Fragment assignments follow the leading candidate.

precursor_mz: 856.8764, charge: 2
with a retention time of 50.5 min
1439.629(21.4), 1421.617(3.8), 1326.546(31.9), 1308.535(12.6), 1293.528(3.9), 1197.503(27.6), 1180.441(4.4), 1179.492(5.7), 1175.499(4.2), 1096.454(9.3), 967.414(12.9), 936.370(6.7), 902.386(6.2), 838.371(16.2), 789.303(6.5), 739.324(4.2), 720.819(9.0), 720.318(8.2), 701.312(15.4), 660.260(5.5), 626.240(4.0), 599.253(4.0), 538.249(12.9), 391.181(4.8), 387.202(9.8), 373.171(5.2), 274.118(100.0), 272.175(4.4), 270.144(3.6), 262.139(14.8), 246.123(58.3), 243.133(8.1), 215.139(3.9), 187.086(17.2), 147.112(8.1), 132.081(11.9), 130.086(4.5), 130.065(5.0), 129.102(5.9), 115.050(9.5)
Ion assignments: y1 (147.11), y2 (262.14), y3 (391.18), y4 (538.25), y5 (701.31), y6 (838.37), y7 (967.41), y8 (1096.45), y9 (1197.50), y9++ (599.25), y10 (1326.55), y11 (1439.63), y11++ (720.32), b2 (274.12), b3 (387.20), b9 (1175.50), y1-H2O (129.10), y1-NH3 (130.09), y3-H2O (373.17), y9-H2O (1179.49), y10-H2O (1308.54), y11-H2O (1421.62), a2 (246.12), int(IE-CO) (215.14), int(IE) (243.13), y11++ isotope (720.82)
Rank 1: SWIETEEHYFEDK
Estimated confidence: high, 99%
Competing matches: n/a
Chemical formula: C78H105N17O27
Precursor mass error: +1.0 ppm
Explained intensity: 82%
Bond coverage: 11 of 12
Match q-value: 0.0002
Observed mass: 1711.738 Da
Residues whose order the peaks leave open: S1-W2

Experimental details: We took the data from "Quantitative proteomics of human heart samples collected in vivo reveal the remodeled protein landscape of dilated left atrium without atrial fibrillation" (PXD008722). The origin of the sample is Homo sapiens. Conditions of this sample: material: right atrium biopsy; clinical group: mitral valve regurgitation; fraction: 3. Digestion protease: trypsin. Tandem mass spectra were obtained on Q Exactive by means of HCD fragmentation.